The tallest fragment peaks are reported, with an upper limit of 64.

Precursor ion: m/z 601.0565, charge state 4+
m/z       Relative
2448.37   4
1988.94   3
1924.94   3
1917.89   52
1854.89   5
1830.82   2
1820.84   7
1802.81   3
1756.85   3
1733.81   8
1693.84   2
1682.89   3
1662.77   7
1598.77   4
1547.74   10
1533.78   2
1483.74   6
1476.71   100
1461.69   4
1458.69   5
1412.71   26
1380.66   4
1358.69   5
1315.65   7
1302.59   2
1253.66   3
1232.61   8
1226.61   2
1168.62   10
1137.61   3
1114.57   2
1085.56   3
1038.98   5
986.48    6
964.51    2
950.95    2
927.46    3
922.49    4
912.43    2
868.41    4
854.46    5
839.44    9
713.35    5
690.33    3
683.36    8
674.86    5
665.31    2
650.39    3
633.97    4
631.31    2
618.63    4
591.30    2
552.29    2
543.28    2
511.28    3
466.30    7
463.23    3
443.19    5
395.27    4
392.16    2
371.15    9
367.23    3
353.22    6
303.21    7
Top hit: VEEPSKYGVVVC(cam)EADTGRIHR
Reliability: uncertain, 40%
Runners-up: anything else (uncertain, 60%)
Precursor neutral mass: 2400.197 Da
Assigned peaks: 854.46 [y7], 1412.71 [y12], 1458.69 [b13-H2O], 1476.71 [b13], 1547.74 [b14], 1662.77 [b15], 1802.81 [b17-H2O], 1820.84 [b17]

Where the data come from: The material is from Mus musculus. The sample: treatment: proximity-dependent biotinylation of Lima1 interactors; extract: anti-biotin antibody enrichment of biotinylated peptides. Digestion of the proteins employed trypsin. Instrument: timsTOF Pro. The peak lists were processed by MaxQuant, which moves fragments of known charge to their 1+ m/z.